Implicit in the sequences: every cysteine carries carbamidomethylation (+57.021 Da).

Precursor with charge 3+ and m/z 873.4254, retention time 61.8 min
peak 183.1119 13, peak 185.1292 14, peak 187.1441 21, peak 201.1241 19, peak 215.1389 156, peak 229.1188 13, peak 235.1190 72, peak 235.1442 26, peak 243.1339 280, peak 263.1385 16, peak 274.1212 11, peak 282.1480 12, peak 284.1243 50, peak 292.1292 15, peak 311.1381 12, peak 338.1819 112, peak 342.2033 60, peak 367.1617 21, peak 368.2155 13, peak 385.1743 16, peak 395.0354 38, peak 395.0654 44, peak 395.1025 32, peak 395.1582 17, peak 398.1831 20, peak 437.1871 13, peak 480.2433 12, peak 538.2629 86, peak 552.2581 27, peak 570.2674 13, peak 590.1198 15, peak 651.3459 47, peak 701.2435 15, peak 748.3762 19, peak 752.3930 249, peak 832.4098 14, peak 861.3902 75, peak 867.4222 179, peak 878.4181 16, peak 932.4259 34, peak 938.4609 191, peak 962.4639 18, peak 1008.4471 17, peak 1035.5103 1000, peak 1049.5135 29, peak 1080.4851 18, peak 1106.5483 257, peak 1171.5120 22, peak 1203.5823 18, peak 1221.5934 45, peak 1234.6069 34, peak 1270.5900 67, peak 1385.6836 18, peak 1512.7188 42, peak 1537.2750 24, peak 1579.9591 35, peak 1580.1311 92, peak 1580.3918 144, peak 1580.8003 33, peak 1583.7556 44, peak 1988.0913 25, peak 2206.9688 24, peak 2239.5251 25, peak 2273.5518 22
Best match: IEVYFPHYATYQAPADTLAEYR
Assignment confidence: 99%
Modifications: none | Calculated monoisotopic mass: 2617.2489 Da | Error: +2.1 ppm | Share of listed intensity explained: 75% | Bonds covered: 13 of 21 | Observed mass: 2617.254 Da | Order taken from the database: I1-E2, Y4-Y8, A9-T10, A19-E20, Y21-R22
Identified fragments: [(185.1292, "int(LA)"), (201.1241, "int(EV-CO)"), (215.1389, "a2"), (229.1188, "int(EV)"), (235.1190, "int(PH)"), (235.1442, "int(VY-CO)"), (243.1339, "b2"), (263.1385, "int(VY)"), (284.1243, "int(PAD)"), (292.1292, "int(YQ)"), (311.1381, "int(YF)"), (338.1819, "y2"), (342.2033, "b3"), (385.1743, "int(PADT)"), (398.1831, "int(PHY)"), (538.2629, "y4"), (570.2674, "int(PHYAT)"), (651.3459, "y5"), (752.3930, "y6"), (867.4222, "y7"), (938.4609, "y8"), (1035.5103, "y9"), (1049.5135, "b8"), (1106.5483, "y10"), (1203.5823, "b10-H2O"), (1221.5934, "b10"), (1234.6069, "y11"), (1512.7188, "b12"), (1583.7556, "b13")]

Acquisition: The specimen is from Schistosoma mansoni. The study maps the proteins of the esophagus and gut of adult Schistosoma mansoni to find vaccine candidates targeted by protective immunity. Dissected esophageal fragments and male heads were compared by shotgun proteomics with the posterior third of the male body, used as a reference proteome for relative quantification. Conditions of this sample: material: esophageal fragment; time: adult, 45 days after mouse infection. Proteins were cut into peptides with trypsin.